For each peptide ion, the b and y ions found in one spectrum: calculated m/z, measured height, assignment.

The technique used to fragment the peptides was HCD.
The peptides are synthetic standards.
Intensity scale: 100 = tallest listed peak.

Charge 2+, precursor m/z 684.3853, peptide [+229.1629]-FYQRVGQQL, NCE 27
```text
260.160:25% "y2+"
377.239:63% "b1+"
388.219:3% "y3+"
412.734:18% "b4++"
445.241:5% "y4+"
462.269:13% "b5++"
490.779:7% "b6++"
540.302:20% "b2+"
544.309:5% "y5+"
554.809:24% "b7++"
618.838:100% "b8++"
668.361:14% "b3+"
700.410:16% "y6+"
824.462:7% "b4+"
828.469:13% "y7+"
980.552:3% "b6+"
991.532:35% "y8+"
1108.610:7% "b7+"
```

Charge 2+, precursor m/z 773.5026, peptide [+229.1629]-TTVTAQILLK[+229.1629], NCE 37
```text
331.218:46% "b1+"
376.276:100% "y1+"
432.266:58% "b2+"
489.360:62% "y2+"
531.334:57% "b3+"
602.444:69% "y3+"
632.382:55% "b4+"
703.419:41% "b5+"
715.528:35% "y4+"
831.477:92% "b6+"
843.586:26% "y5+"
914.624:24% "y6+"
944.561:56% "b7+"
1015.671:36% "y7+"
1057.646:40% "b8+"
1114.740:9% "y8+"
1170.729:20% "b9+"
1215.787:14% "y9+"
```

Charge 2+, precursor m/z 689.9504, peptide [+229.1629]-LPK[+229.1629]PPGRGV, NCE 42
```text
331.209:4% "y3+"
343.254:95% "b1+"
388.230:2% "y4+"
440.307:4% "b2+"
447.812:1% "b4++"
470.301:2% "y7++"
485.283:7% "y5+"
518.827:53% "y8++"
524.850:3% "b6++"
582.336:64% "y6+"
602.900:7% "b7++"
631.411:3% "b8++"
797.565:11% "b3+"
939.594:5% "y7+"
1036.646:100% "y8+"
```

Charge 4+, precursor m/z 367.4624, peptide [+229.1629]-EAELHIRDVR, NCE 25
```text
175.119:10% "y1+"
265.824:45% "y6+++"
273.161:5% "y4++"
274.187:100% "y2+"
303.519:47% "y7+++"
329.703:48% "y5++"
359.213:48% "b1+"
360.212:9% "b7+++"
370.212:3% "y9+++"
389.214:4% "y3+"
398.233:98% "y6++"
398.554:6% "b8+++"
405.221:4% "b5++"
430.250:71% "b2+"
431.577:1% "b9+++"
454.775:49% "y7++"
519.296:13% "y8++"
554.815:6% "y9++"
559.292:93% "b3+"
672.377:17% "b4+"
```

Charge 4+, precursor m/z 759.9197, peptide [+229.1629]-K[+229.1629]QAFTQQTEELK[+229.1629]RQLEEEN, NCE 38
```text
133.061:38% "y1+"
262.103:5% "y2+"
294.218:48% "b1++"
358.247:71% "b2++"
393.766:100% "b3++"
467.300:76% "b4++"
517.824:57% "b5++"
581.853:67% "b6++"
587.428:14% "b1+"
637.849:10% "y8++"
645.882:62% "b7++"
694.391:29% "y9++"
696.406:24% "b8++"
707.415:19% "b12+++"
715.487:5% "b2+"
758.912:14% "y10++"
786.524:10% "b3+"
825.449:29% "b10++"
881.991:5% "b11++"
933.592:5% "b4+"
937.987:5% "y13++"
1002.016:5% "y14++"
1034.640:5% "b5+"
1052.540:10% "y15++"
1126.074:10% "y16++"
```

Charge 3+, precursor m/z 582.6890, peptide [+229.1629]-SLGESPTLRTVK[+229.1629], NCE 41
```text
317.202:55% "b1+"
366.750:6% "y4++"
376.276:81% "y1+"
423.292:10% "y5++"
430.286:28% "b2+"
473.816:1% "y6++"
475.344:42% "y2+"
487.308:32% "b3+"
522.342:16% "y7++"
565.858:71% "y8++"
576.392:74% "y3+"
585.838:18% "b9++"
616.350:100% "b4+"
630.380:4% "y9++"
636.361:6% "b10++"
658.890:26% "y10++"
685.896:7% "b11++"
703.382:94% "b5+"
732.493:2% "y4+"
800.435:2% "b6+"
845.577:2% "y5+"
901.483:26% "b7+"
1014.567:6% "b8+"
1043.677:8% "y7+"
1130.709:4% "y8+"
1259.752:2% "y9+"
1271.716:2% "b10+"
1316.774:5% "y10+"
1370.784:1% "b11+"
1429.858:3% "y11+"
```

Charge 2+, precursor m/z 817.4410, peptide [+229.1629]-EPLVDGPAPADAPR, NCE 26
```text
175.119:4% "y1+"
272.172:5% "y2+"
343.209:63% "y3+"
359.213:63% "b1+"
456.266:2% "b2+"
458.236:1% "y4+"
569.350:6% "b3+"
626.326:4% "y6+"
638.338:13% "y13++"
668.418:12% "b4+"
783.445:92% "b5+"
794.416:6% "y8+"
840.466:5% "b6+"
851.437:100% "y9+"
966.464:13% "y10+"
1008.556:9% "b8+"
1065.532:6% "y11+"
1176.646:1% "b10+"
1178.616:1% "y12+"
1275.669:44% "y13+"
1291.673:32% "b11+"
1362.710:5% "b12+"
```

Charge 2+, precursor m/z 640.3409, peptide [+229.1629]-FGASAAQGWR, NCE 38
```text
175.119:100% "y1+"
361.198:11% "y2+"
377.239:45% "b1+"
418.220:18% "y3+"
434.260:27% "b2+"
505.297:31% "b3+"
546.278:10% "y4+"
592.329:43% "b4+"
617.315:13% "y5+"
663.366:82% "b5+"
688.353:14% "y6+"
734.403:66% "b6+"
775.385:20% "y7+"
846.422:14% "y8+"
862.462:37% "b7+"
903.443:69% "y9+"
919.484:45% "b8+"
```